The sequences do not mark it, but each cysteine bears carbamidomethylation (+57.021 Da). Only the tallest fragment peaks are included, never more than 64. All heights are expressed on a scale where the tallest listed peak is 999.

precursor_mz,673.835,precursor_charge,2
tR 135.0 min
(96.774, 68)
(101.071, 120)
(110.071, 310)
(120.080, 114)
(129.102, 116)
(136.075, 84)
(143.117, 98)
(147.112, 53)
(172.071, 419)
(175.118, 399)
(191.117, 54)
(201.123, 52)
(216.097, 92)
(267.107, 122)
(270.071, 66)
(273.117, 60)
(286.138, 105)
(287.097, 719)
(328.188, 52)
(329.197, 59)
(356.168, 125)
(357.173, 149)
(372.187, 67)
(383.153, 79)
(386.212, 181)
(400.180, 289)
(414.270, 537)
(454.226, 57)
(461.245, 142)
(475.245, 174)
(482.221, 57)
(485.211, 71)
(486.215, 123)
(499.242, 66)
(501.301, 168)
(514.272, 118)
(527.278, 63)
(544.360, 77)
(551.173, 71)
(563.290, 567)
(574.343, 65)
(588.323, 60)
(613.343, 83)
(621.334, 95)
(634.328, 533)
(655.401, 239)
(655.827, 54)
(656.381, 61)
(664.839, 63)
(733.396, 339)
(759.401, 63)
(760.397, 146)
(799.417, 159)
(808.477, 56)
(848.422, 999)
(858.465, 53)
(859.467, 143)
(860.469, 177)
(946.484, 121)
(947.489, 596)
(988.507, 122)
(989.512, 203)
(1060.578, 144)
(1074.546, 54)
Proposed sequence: NGDLVDVAPGYAR [near certain]
PTMs: none; Elemental formula: C58H91N17O20; Calculated monoisotopic mass: 1345.6626 Da; Share of listed intensity explained: 50%; Bond coverage: 8 of 12; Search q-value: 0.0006
Ions assigned:
- 136.075: immonium Y
- 172.071: b(2)
- 175.118: y(1)
- 270.071: b(3)-NH3
- 286.138: internal-GDL
- 287.097: b(3)
- 328.188: internal-DLV
- 372.187: a(4)
- 383.153: b(4)-NH3
- 400.180: b(4)
- 482.221: b(5)-NH3
- 563.290: y(5)
- 634.328: y(6)
- 733.396: y(7)
- 848.422: y(8)
- 947.489: y(9)
- 1060.578: y(10)

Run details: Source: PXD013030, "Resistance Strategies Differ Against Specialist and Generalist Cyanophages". Experimental condition: organism: Synechococcus; treatment: cyanophage infection. Proteolysis: trypsin. The peptide ions were fragmented by HCD; the mass spectrometer was Q Exactive.